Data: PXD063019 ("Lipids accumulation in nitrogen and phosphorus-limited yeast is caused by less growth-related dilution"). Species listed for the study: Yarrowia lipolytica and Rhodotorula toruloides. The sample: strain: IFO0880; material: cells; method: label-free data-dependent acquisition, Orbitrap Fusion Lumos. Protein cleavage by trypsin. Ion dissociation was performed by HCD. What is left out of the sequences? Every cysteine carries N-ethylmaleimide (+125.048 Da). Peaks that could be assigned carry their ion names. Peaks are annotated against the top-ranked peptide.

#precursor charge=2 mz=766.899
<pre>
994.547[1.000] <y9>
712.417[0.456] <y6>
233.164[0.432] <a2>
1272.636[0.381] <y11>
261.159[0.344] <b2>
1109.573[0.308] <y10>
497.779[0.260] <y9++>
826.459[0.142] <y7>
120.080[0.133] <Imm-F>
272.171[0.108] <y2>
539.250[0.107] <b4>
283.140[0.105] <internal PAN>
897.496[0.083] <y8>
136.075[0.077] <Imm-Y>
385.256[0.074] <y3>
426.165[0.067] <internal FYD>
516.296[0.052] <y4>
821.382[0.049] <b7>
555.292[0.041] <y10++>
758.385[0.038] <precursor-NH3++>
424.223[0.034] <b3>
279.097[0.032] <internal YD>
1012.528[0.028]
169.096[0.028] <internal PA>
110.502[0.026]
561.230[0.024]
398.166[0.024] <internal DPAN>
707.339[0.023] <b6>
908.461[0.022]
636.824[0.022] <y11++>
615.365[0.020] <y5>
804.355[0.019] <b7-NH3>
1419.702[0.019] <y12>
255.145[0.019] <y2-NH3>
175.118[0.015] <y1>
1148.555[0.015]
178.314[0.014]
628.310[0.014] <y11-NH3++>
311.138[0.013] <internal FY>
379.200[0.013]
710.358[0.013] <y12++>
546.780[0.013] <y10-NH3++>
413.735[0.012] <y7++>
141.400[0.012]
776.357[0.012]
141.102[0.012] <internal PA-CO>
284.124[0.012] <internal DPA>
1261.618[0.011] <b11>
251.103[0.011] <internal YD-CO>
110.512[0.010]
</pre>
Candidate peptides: {"LFYDPANPVMLPR": "confident"}
PTMs: none; Monoisotopic mass: 1531.7857 Da; Intensity explained: 96%; Backbone bonds with an ion: 12 of 12; Stretches of unproven order: none